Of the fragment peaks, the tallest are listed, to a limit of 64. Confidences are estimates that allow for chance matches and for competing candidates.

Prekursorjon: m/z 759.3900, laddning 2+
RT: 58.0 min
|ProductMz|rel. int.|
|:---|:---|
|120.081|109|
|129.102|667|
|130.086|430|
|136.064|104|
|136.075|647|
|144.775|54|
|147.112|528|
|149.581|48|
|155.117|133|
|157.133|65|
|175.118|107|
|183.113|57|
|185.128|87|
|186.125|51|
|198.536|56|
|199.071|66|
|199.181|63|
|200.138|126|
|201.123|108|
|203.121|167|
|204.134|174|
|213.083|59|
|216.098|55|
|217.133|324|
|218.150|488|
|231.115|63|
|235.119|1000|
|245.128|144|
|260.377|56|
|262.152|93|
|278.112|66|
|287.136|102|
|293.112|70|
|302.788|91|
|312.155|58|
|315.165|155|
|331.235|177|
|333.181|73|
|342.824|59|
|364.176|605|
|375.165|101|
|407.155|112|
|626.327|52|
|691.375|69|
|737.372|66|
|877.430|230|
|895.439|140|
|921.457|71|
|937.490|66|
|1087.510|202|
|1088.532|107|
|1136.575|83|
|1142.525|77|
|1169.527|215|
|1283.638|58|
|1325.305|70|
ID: HPFAQSLNYEIAK
Confidence: 99%
Other candidates: -
Mods: none
Formula: C70H104N18O20
Precursor error: -1.3 ppm
Explained intensity: 74%
Backbone bonds with an ion: 8 of 12
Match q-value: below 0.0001
Protein: Phosphate acetyltransferase (pta, B4EZE0)
Position in protein: 114-126
Organism: Proteus mirabilis
Order not fixed by the main ion series: H1-P2, A4-Q5, S6-L7, Y9-E10
Assignments: 120.08: Imm-F, 129.10: y1-H2O, 130.09: y1-NH3, 136.08: Imm-Y, 147.11: y1, 157.13: int IA-CO, 185.13: int IA, 200.14: y2-H2O, 201.12: y2-NH3, 216.10: int QS, 217.13: int PF-CO, 218.15: y2, 235.12: b2, 245.13: int PF, 278.11: int NY, 287.14: int AQS, 293.11: int YE, 315.17: int SLN, 331.24: y3, 364.18: b3-H2O, 407.16: int NYE, 737.37: y6, 877.43: b8-H2O, 895.44: b8, 937.49: y8, 1136.58: y10, 1169.53: b10-H2O, 1283.64: y11

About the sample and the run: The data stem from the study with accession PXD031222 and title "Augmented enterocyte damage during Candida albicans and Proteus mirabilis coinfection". The study covers Candida albicans and Proteus mirabilis HI4320. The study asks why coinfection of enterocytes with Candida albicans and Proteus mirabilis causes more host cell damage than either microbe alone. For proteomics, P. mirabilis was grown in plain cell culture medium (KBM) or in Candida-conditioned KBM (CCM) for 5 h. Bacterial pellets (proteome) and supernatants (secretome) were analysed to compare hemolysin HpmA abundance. Experimental condition: strain: HI4320; medium: KBM cell culture medium; treatment: none (unconditioned medium); time: 5 h. The digesting enzyme was trypsin. Spectrometer: Q Exactive HF.